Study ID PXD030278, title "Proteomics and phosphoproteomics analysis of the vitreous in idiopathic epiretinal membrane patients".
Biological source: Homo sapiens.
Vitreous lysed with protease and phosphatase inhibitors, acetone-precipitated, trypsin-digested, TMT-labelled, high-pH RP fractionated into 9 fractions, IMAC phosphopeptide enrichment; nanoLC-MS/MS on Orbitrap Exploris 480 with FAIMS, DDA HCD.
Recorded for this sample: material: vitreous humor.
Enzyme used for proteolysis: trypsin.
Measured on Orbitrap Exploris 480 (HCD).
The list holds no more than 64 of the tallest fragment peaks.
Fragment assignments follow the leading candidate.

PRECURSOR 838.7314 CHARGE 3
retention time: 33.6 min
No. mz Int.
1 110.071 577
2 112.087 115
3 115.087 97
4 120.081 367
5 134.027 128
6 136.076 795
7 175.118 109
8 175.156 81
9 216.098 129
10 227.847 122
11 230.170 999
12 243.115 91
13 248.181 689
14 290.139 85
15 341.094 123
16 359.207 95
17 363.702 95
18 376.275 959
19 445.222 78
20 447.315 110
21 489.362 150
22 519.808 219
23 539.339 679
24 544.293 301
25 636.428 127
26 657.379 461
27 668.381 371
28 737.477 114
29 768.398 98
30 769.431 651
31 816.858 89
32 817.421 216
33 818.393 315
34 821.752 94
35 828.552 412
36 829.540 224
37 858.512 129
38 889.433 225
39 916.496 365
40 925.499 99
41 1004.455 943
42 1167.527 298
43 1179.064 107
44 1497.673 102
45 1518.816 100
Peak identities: none made
Candidate: not identified
Neutral mass: 2513.172 Da